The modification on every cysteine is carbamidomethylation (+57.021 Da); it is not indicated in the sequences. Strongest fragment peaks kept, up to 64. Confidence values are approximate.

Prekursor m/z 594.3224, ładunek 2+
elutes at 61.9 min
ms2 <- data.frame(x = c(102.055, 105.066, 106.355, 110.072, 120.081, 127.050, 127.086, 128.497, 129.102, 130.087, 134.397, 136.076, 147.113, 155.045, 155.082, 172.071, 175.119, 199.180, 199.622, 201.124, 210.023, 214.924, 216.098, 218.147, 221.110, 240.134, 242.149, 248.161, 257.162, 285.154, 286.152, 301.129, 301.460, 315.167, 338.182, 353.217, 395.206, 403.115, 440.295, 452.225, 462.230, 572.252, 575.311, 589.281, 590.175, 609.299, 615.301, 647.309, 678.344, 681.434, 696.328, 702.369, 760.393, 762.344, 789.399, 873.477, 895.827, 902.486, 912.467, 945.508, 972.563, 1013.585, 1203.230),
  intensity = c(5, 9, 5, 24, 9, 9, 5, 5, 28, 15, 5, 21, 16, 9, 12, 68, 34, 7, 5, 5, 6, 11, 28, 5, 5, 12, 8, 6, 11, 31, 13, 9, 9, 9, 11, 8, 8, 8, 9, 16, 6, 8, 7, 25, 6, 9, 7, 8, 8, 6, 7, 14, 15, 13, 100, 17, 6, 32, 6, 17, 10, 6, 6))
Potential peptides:
* SQVINAIGTER: good, 95%
Chemical formula: C49H86N16O18
Calculated monoisotopic mass: 1186.6306 Da
Precursor mass error: -0.3 ppm
Cleavages seen: 6 of 10
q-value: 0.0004
Observed mass: 1186.630 Da
Residues the ladder does not order: S1-Q2, N5-A6, G8-E10
Fragment ions: 175.119 (y1), 462.230 (y4), 575.311 (y5), 760.393 (y7), 873.477 (y8), 216.098 (b2), 315.167 (b3), 286.152 (y2-H2O), 102.055 (imm E)
Apparently also in the isolation window: GNLISIHNYR (2+), giving 172.071 (b2), 285.154 (b3), 338.182 (y2), 452.225 (y3), 589.281 (y4), 702.369 (y5), 789.399 (y6), 902.486 (y7)

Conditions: The origin of the sample is Sus scrofa domesticus. Proteins were cut into peptides with trypsin. Instrument and fragmentation method: Q Exactive HF, HCD.